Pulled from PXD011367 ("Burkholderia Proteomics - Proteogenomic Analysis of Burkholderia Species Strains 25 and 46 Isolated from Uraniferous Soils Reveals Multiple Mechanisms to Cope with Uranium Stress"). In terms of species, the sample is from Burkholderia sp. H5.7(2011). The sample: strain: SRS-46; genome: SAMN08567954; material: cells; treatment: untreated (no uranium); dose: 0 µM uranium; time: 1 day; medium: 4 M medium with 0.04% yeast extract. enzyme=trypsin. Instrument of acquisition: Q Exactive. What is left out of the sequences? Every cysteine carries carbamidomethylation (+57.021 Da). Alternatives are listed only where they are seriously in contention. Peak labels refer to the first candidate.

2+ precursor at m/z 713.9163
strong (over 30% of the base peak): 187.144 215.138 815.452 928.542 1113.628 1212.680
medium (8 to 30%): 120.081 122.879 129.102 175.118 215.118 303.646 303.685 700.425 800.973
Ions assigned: y1 at 175.118, y6 at 700.425, y7 at 815.452, y8 at 928.542, y10 at 1113.628, y11 at 1212.680, b2 at 215.138, a2 at 187.144
Top hit: TIVGQLDELGLLR
Conf.: 99%
Modified residues: none
Molecular formula: C63H111N17O20
Mass error: -0.8 ppm
Bonds covered: 6 of 12
Measured neutral mass: 1425.818 Da
Order taken from the database: T1-I2, G4-Q5, E8-L12